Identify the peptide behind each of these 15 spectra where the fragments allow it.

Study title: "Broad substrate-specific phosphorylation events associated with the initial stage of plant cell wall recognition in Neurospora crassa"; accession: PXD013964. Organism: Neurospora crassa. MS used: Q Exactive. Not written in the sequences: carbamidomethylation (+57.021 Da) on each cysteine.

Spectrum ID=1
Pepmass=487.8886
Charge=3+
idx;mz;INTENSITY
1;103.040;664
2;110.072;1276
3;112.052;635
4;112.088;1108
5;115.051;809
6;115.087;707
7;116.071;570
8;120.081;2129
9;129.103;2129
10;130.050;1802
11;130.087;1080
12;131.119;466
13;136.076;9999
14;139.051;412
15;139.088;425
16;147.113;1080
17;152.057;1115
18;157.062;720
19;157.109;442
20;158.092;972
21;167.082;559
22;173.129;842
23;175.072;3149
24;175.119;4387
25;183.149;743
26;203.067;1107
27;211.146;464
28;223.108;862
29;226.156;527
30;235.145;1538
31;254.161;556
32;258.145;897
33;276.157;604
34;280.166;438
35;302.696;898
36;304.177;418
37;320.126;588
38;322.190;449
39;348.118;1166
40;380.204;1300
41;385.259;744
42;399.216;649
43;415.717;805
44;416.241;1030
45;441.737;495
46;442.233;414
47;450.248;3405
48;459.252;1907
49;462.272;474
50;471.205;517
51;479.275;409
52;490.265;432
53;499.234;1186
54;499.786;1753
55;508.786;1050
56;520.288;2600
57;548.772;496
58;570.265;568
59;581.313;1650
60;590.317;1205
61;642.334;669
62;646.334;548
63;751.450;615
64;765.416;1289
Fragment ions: {"175.119": "y1", "322.190": "y2", "520.288": "y4", "499.234": "y8^2", "548.772": "y9^2", "203.067": "b2", "157.109": "y1-18", "158.092": "y1-17", "304.177": "y2-18", "646.334": "y6-98", "450.248": "y8-98^2", "499.786": "y9-98^2", "581.313": "y10-98^2", "348.118": "b3-18", "175.072": "a2", "254.161": "internal-PR", "112.088": "R-17 immonium", "120.081": "F immonium", "136.076": "Y immonium"}
Best match: DSYVPRGS(ph)PTFR 99%
Mods: phosphorylation on S8; Mass error: -0.7 ppm; Intensity explained: 50%

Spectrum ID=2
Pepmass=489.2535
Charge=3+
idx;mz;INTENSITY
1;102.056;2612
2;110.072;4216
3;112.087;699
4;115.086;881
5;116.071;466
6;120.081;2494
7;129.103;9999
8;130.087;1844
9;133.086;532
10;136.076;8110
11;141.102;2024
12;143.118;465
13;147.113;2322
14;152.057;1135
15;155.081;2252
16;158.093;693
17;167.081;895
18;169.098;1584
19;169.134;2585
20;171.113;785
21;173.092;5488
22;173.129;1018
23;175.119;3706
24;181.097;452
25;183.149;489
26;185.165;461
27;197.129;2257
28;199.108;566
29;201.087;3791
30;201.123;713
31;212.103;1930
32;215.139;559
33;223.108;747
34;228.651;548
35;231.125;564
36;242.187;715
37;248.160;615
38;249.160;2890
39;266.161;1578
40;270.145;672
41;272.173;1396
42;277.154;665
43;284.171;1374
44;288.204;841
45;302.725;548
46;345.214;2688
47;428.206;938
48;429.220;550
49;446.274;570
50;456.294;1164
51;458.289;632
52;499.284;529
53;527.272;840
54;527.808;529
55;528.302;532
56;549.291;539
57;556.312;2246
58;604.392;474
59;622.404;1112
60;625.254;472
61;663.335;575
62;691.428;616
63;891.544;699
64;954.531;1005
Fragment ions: {"147.113": "y1", "284.171": "y2", "622.404": "y5", "201.087": "b2", "129.103": "y1-18", "130.087": "y1-17", "266.161": "y2-18", "691.428": "y6-98", "891.544": "y8-98", "446.274": "y8-98^2", "527.808": "y9-98^2", "173.092": "a2", "102.056": "E immonium", "110.072": "H immonium", "136.076": "Y immonium", "528.302": "y9-98^2+i"}
Best match: AEIYSLS(ph)PIKHK 90%; alternatively AEIYS(ph)LSPIKHK 5%
The site of the modification is ambiguous.
Mods: phosphorylation on S7; Mass error: +0.6 ppm; Intensity explained: 46%

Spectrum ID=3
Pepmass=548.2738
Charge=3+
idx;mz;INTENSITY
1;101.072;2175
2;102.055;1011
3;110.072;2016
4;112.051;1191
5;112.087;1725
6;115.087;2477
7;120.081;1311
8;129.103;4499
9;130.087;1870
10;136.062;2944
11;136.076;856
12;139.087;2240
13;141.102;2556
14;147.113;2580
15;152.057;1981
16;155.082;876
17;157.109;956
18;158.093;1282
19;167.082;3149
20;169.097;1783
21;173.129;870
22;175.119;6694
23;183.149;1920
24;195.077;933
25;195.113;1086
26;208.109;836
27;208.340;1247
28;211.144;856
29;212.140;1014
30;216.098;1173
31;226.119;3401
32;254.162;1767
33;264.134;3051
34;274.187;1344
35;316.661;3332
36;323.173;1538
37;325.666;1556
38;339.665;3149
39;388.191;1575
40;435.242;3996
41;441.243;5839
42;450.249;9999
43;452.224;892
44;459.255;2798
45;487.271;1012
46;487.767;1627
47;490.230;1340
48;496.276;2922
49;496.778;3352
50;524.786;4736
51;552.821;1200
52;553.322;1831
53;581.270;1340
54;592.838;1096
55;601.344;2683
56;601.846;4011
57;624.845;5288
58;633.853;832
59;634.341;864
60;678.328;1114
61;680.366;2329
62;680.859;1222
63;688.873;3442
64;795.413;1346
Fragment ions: no assignments
Best match: not identified

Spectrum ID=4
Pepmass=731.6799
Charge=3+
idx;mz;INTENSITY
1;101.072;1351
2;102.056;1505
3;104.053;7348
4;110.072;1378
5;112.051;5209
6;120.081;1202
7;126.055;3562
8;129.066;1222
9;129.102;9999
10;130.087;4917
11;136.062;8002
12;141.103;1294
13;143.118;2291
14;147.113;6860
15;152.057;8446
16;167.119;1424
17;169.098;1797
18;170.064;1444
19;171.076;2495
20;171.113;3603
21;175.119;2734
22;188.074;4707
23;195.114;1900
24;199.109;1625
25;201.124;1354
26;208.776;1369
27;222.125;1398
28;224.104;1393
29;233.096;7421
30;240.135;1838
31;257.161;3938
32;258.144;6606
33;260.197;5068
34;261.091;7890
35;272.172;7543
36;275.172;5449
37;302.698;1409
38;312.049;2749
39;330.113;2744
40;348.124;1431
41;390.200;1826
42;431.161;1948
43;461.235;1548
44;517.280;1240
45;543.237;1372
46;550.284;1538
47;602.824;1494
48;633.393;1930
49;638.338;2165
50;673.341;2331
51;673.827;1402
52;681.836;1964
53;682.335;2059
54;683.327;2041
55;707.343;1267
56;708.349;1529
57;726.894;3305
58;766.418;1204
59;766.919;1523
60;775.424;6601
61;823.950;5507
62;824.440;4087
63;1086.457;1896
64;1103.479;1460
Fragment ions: {"147.113": "y1", "275.172": "y2", "390.200": "y3", "461.235": "y4", "261.091": "b2", "348.124": "b3", "129.102": "y1-18", "130.087": "y1-17", "257.161": "y2-18", "258.144": "y2-17", "726.894": "y14-98^2", "775.424": "y15-98^2", "823.950": "y16-98^2", "330.113": "b3-18", "431.161": "b4-18", "233.096": "a2", "101.072": "Q immonium", "102.056": "E immonium", "104.053": "M immonium", "824.440": "y16-98^2+i"}
Best match: MESTPPPATRVPTS(ph)TVADQK 50%; alternatively MESTPPPATRVPT(ph)STVADQK 25%; alternatively MESTPPPATRVPTST(ph)VADQK 20%
The site of the modification is ambiguous.

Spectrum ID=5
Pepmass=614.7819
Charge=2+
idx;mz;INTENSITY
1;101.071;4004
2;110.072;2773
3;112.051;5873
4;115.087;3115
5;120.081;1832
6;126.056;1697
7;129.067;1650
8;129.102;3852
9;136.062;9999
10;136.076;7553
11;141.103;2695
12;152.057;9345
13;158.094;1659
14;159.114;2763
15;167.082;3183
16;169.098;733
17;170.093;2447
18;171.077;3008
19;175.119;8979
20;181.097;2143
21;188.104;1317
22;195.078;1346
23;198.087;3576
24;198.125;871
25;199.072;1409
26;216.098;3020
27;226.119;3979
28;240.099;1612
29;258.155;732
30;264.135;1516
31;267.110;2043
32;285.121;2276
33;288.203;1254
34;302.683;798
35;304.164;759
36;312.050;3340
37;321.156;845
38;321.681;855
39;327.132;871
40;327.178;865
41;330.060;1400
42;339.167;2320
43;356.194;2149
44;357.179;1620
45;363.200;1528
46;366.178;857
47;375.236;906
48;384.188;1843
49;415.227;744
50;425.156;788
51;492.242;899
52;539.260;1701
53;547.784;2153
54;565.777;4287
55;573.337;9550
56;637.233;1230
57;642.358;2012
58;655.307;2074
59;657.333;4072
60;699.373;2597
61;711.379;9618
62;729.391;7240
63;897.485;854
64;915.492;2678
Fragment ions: {"175.119": "y1", "288.203": "y2", "375.236": "y3", "573.337": "y5", "216.098": "b2", "158.094": "y1-17", "642.358": "y6-98", "321.681": "y6-98^2", "729.391": "y7-98", "915.492": "y9-98", "198.087": "b2-18", "199.072": "b2-17", "285.121": "b3-18", "384.188": "b4-18", "655.307": "b7-98", "101.071": "a1", "188.104": "a2"}
Best match: QSSVSS(ph)PTSIR 98%
Mods: phosphorylation on S6; Mass error: -0.3 ppm; Intensity explained: 31%

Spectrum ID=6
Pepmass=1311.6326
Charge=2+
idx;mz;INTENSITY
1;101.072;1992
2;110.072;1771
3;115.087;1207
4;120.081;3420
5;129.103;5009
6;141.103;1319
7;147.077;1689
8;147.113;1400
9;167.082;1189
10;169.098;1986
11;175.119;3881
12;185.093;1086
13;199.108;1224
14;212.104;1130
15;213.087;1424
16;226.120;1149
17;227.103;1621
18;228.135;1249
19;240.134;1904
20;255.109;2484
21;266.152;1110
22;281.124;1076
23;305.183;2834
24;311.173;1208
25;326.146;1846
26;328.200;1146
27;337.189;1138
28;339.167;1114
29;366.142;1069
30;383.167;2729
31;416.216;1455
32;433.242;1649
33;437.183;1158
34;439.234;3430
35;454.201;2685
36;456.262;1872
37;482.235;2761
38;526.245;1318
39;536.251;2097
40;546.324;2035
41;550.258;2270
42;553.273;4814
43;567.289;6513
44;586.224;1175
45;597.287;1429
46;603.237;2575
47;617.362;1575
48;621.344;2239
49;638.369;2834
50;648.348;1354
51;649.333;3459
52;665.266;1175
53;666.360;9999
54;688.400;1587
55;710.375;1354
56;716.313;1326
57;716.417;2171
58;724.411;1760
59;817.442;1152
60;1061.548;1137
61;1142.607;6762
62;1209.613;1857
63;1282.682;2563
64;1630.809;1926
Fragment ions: {"147.113": "y1", "305.183": "y3", "433.242": "y4", "546.324": "y5", "617.362": "y6", "688.400": "y7", "817.442": "y8", "1142.607": "y11", "665.266": "b6", "129.103": "y1-18", "416.216": "y4-17", "311.173": "b4-98", "439.234": "b5-98", "567.289": "b6-98", "666.360": "b7-98", "526.245": "internal-PEVEA", "597.287": "internal-PEVEAA", "603.237": "internal-PDFNE", "101.072": "Q immonium", "120.081": "F immonium"}
Best match: IAS(ph)GQQVPDFNEIPEVEAALQTGK picked at isotope +1 98%
Mods: phosphorylation on S3; Intensity explained: 42%

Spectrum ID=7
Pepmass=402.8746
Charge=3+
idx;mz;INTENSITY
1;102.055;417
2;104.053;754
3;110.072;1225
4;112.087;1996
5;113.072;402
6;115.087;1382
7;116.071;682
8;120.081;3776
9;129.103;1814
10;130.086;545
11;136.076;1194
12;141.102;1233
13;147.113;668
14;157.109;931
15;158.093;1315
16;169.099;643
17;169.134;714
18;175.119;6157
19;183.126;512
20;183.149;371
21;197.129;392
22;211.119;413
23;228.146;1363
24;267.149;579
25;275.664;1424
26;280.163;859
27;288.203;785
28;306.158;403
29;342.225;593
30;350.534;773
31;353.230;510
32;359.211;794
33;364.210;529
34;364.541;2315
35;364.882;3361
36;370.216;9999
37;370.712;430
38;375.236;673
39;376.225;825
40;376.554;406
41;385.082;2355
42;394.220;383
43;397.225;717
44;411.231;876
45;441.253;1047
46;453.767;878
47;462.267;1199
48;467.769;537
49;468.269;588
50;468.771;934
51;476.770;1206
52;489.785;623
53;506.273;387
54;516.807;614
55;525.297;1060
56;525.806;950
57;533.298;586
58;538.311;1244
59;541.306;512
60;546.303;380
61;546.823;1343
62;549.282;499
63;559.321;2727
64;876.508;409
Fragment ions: {"175.119": "y1", "288.203": "y2", "375.236": "y3", "462.267": "y4", "559.321": "y5", "280.163": "y5^2", "228.146": "b2", "157.109": "y1-18", "158.093": "y1-17", "541.306": "y5-18", "441.253": "y8-98^2", "476.770": "y9-98^2", "211.119": "b2-17", "394.220": "b4-98", "275.664": "b5-98^2", "467.769": "b9-98^2", "370.216": "precursor-98^3", "141.102": "internal-AP-28", "169.099": "internal-AP", "112.087": "R-17 immonium", "468.269": "b9-98^2+i"}
Best match: RAPS(ph)RPSSLR 99%
Mods: phosphorylation on S4; Mass error: -0.9 ppm; Intensity explained: 47%

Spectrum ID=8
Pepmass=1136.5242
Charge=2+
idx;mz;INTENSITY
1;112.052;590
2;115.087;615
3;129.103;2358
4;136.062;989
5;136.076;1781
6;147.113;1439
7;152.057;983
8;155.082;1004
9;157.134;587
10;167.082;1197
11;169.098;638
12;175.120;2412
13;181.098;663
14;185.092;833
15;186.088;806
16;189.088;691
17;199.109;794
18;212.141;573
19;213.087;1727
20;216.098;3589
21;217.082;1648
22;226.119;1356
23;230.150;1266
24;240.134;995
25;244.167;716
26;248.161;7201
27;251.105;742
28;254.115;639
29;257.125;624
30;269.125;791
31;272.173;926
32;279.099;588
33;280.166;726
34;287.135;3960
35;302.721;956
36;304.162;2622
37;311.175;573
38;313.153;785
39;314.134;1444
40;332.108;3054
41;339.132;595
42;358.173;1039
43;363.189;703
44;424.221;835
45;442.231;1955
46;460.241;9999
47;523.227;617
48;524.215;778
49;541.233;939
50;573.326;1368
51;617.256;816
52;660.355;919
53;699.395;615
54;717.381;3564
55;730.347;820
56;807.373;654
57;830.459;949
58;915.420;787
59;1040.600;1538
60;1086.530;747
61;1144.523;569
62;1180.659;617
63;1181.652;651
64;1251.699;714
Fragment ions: no assignments
Best match: no peptide assigned

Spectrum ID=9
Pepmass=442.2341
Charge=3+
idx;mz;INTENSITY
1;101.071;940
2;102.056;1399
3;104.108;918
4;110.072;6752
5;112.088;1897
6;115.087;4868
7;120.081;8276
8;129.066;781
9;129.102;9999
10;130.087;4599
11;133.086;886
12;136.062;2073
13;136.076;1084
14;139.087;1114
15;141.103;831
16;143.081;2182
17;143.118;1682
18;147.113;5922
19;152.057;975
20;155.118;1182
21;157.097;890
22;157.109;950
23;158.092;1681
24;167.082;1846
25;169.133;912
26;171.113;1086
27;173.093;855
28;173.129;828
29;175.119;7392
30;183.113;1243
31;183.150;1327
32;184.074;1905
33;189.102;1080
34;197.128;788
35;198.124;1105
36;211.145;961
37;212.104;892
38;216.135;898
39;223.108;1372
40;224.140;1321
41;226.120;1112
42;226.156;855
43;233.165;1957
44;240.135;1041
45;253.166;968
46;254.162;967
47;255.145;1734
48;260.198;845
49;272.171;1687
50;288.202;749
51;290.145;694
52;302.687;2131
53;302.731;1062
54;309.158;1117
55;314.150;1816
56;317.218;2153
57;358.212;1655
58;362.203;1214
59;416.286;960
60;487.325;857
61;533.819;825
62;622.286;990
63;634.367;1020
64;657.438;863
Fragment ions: {"147.113": "y1", "260.198": "y2", "317.218": "y3", "416.286": "y4", "487.325": "y5", "143.081": "b2", "129.102": "y1-18", "130.087": "y1-17", "115.087": "a2", "102.056": "E immonium"}
Best match: AAES(ph)KTGLAVGLK 50%; alternatively AAESKT(ph)GLAVGLK 45%
The site of the modification is ambiguous.

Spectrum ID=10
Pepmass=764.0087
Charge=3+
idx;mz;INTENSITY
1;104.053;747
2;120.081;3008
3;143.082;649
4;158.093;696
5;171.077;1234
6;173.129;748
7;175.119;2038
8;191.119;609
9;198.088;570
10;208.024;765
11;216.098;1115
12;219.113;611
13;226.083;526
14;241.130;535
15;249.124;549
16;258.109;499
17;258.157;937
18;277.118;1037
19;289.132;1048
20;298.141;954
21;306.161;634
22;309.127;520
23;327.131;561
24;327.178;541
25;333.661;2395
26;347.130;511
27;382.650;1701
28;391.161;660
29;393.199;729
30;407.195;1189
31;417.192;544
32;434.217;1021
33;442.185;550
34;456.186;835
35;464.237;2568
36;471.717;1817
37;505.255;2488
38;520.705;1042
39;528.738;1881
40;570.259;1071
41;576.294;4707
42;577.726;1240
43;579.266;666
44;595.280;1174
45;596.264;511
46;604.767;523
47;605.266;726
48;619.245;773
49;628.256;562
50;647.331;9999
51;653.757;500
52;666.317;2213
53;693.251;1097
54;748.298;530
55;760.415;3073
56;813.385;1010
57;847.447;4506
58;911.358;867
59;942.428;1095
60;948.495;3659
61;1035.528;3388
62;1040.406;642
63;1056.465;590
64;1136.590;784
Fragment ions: {"175.119": "y1", "306.161": "y2", "434.217": "y3", "505.255": "y4", "576.294": "y5", "647.331": "y6", "760.415": "y7", "847.447": "y8", "948.495": "y9", "1035.528": "y10", "258.157": "b2", "693.251": "b5", "347.130": "b5^2", "382.650": "b6^2", "911.358": "b7", "456.186": "b7^2", "1040.406": "b8", "520.705": "b8^2", "577.726": "b9^2", "628.256": "b10^2", "158.093": "y1-17", "289.132": "y2-17", "417.192": "y3-17", "241.130": "b2-17", "327.178": "b3-98", "464.237": "b4-98", "595.280": "b5-98", "298.141": "b5-98^2", "666.317": "b6-98", "333.661": "b6-98^2", "813.385": "b7-98", "407.195": "b7-98^2", "942.428": "b8-98", "471.717": "b8-98^2", "1056.465": "b9-98", "528.738": "b9-98^2", "579.266": "b10-98^2", "619.245": "b10-18^2", "143.082": "internal-AA", "191.119": "internal-AF-28", "198.088": "internal-NT-18", "216.098": "internal-NT", "219.113": "internal-AF", "249.124": "internal-FE-28", "277.118": "internal-FE", "391.161": "internal-FEN", "104.053": "M immonium", "120.081": "F immonium"}
Best match: TRS(ph)HMAFENTSTSIAAAQMR 98%
Mods: phosphorylation on S3; Mass error: +0.5 ppm; Intensity explained: 88%

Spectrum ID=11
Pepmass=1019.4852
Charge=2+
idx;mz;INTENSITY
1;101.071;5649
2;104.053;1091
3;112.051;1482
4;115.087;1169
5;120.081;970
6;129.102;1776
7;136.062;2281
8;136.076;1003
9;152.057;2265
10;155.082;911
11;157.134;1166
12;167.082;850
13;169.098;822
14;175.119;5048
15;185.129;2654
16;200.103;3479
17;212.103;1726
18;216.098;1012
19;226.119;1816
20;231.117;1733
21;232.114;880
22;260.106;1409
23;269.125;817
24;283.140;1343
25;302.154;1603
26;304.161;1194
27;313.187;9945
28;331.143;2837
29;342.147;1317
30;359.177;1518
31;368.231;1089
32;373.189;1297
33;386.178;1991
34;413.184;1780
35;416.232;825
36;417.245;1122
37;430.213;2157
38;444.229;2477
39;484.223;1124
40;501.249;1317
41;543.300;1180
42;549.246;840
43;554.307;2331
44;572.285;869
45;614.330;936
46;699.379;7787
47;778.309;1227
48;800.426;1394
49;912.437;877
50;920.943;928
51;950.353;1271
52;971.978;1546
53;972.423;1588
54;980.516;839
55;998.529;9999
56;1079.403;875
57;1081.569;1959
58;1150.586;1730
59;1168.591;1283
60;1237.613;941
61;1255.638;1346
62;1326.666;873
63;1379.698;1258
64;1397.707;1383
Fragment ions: {"175.119": "y1", "304.161": "y2", "417.245": "y3", "699.379": "y6", "800.426": "y7", "998.529": "y9", "185.129": "b2", "313.187": "b3", "444.229": "b4", "543.300": "b5", "614.330": "b6", "980.516": "y9-18", "1081.569": "y10-98", "1168.591": "y11-98", "1255.638": "y12-98", "1326.666": "y13-98", "1397.707": "y14-98", "157.134": "a2", "416.232": "a4", "200.103": "internal-AQ", "212.103": "internal-PN", "231.117": "internal-MV", "232.114": "internal-QM-28", "260.106": "internal-QM", "283.140": "internal-PNA", "302.154": "internal-MVA", "331.143": "internal-AQM", "359.177": "internal-QMV", "373.189": "internal-MVAA", "430.213": "internal-AQMV", "101.071": "Q immonium", "104.053": "M immonium"}
Best match: IAQMVAASST(ph)PTTPNALER 90%; alternatively IAQMVAASS(ph)TPTTPNALER 5%
The site of the modification is ambiguous.
Mods: phosphorylation on T10; Mass error: -2.1 ppm; Intensity explained: 66%

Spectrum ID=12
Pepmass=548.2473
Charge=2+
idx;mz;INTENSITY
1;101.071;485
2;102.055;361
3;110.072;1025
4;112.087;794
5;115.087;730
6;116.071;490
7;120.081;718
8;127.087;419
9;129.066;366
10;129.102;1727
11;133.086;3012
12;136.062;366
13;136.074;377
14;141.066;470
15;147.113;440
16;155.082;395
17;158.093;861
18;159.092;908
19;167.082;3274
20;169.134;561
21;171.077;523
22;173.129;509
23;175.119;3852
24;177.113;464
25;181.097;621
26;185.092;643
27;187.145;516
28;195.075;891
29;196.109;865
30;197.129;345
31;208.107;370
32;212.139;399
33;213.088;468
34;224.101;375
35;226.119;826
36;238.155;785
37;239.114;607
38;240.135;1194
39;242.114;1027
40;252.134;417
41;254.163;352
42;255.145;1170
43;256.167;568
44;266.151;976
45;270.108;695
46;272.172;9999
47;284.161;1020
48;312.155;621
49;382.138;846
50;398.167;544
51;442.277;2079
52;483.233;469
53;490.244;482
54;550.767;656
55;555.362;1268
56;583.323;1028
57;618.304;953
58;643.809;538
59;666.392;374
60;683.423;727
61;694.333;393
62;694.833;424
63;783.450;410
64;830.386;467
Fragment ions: {"175.119": "y1", "272.172": "y2", "583.323": "y5", "382.138": "b3", "158.093": "y1-17", "254.163": "y2-18", "255.145": "y2-17", "171.077": "b2-98", "284.161": "b3-98", "312.155": "internal-PVD", "112.087": "R-17 immonium"}
Best match: ST(ph)LMPVDPR 60%; alternatively S(ph)TLMPVDPR 40%
The site of the modification is ambiguous.

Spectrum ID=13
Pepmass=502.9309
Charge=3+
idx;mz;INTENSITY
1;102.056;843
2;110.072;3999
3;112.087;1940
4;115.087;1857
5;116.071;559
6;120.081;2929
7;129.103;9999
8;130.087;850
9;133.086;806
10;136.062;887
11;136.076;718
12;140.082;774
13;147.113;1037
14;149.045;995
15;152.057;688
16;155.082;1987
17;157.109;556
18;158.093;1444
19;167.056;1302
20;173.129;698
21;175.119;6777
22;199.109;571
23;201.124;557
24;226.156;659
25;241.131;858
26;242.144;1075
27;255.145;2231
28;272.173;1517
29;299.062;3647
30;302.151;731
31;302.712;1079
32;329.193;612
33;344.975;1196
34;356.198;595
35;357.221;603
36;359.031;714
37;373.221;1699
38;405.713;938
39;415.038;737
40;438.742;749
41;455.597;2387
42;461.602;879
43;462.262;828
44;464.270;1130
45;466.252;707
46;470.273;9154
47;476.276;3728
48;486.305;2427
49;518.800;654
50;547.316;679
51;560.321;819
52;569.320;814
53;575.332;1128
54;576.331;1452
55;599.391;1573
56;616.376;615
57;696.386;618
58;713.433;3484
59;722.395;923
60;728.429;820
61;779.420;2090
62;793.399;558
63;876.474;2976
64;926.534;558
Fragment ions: {"175.119": "y1", "272.173": "y2", "373.221": "y3", "486.305": "y4", "599.391": "y5", "728.429": "y6", "926.534": "y8", "157.109": "y1-18", "158.093": "y1-17", "255.145": "y2-17", "356.198": "y3-17", "576.331": "y10-98^2", "241.131": "b2-17", "242.144": "b4-98^2", "405.713": "b7-98^2", "462.262": "b8-98^2", "518.800": "b9-98^2", "569.320": "b10-98^2", "470.273": "precursor-98^3", "102.056": "E immonium", "112.087": "R-17 immonium"}
Best match: TRS(ph)RPTELLTPR 90%
Mods: phosphorylation on S3; Mass error: -0.4 ppm; Intensity explained: 37%

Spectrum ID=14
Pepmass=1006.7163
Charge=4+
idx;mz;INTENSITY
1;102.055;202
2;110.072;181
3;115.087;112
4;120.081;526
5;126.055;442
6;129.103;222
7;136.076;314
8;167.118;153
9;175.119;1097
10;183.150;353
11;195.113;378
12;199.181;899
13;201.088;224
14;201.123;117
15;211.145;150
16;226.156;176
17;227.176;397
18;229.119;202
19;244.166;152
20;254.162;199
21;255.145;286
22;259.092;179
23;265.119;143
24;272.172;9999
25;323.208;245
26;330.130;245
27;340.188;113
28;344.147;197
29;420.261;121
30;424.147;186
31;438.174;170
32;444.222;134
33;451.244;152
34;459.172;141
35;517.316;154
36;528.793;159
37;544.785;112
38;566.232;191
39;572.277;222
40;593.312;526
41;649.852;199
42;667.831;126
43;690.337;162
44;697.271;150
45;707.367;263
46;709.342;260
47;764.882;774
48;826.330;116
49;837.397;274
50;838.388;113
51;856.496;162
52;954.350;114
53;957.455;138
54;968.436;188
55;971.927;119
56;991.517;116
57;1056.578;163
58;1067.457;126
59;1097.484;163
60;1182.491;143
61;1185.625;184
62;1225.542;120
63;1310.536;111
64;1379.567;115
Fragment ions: no assignments
Best match: unassigned

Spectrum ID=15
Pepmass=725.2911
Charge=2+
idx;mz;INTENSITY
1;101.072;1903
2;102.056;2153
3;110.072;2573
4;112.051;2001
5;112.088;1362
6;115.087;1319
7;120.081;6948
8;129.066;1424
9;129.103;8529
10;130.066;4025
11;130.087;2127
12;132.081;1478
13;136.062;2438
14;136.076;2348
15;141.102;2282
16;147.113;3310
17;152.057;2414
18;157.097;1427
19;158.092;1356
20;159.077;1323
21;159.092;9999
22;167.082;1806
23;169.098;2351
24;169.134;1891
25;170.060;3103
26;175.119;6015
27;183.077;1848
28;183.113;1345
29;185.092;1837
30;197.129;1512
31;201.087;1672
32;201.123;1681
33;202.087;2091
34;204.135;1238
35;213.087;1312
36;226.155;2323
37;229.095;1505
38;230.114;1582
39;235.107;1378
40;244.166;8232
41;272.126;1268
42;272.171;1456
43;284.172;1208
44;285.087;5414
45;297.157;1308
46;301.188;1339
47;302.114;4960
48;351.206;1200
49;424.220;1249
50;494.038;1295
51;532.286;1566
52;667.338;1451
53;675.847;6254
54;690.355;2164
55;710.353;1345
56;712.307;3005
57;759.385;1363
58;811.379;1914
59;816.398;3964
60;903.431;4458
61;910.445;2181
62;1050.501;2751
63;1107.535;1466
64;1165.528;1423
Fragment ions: {"175.119": "y1", "532.286": "y4", "690.355": "y6", "302.114": "b2", "158.092": "y1-17", "759.385": "y7-98", "816.398": "y8-98", "903.431": "y9-98", "1050.501": "y10-98", "1165.528": "y11-98", "101.072": "Q immonium", "112.088": "R-17 immonium", "120.081": "F immonium", "159.092": "W immonium"}
Best match: WDFSGS(ph)GTTQQR 95%
Mods: phosphorylation on S6; Mass error: -3.1 ppm; Intensity explained: 31%